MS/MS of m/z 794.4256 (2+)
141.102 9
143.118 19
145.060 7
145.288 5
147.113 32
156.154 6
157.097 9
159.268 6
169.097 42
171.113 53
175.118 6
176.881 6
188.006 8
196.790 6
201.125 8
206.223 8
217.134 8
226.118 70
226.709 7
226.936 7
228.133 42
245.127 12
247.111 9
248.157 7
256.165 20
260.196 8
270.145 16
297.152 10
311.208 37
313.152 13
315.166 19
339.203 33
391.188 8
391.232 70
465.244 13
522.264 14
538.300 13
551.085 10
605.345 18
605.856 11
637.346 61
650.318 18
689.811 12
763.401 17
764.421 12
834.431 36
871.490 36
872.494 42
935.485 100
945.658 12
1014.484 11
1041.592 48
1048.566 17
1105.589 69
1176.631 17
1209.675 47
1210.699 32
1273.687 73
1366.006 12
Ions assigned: 147.11 y1 +K | 260.20 y2 +I | 522.26 y4 +M(ox)D | 650.32 y5 +Q | 763.40 y6 +L | 834.43 y7 +A | 935.49 y8 +T | 1048.57 y9 +I | 1105.59 y10 +G | 1176.63 y11 +A | 1273.69 y12 +P | 637.35 y12 2+ | 171.11 b2 +VA | 228.13 b3 +G | 315.17 b4 +S | 871.49 y8-CH4SO | 1041.59 y10-CH4SO | 1209.68 y12-CH4SO | 605.35 y12-CH4SO 2+ | 297.15 b4-H2O | 465.24 b6-H2O | 143.12 a2 | 141.10 int PA-CO | 145.06 int GS | 169.10 int PA | 226.12 int PAG | 313.15 int AGSP | 339.20 int PAGI
First choice: VAGSPAGITALQM(ox)DIK
ID confidence: 99%
Modifications: oxidation on M13 | Share of listed intensity explained: 68% | Bonds covered: 13 of 15 | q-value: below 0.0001 | Source protein: Polyribonucleotide nucleotidyltransferase (pnp, Q6MMS2) | Precursor neutral mass: 1586.837 Da

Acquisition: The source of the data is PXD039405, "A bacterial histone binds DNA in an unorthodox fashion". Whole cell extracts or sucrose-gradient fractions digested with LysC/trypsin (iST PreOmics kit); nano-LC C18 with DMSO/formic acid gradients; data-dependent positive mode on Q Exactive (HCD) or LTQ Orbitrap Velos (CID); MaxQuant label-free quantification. The sample: organism: Bdellovibrio bacteriovorus; material: cells; extract: whole cell extract; method: Q Exactive, HCD, 120 min gradient. The sample was digested using trypsin. The data were collected using HCD fragmentation.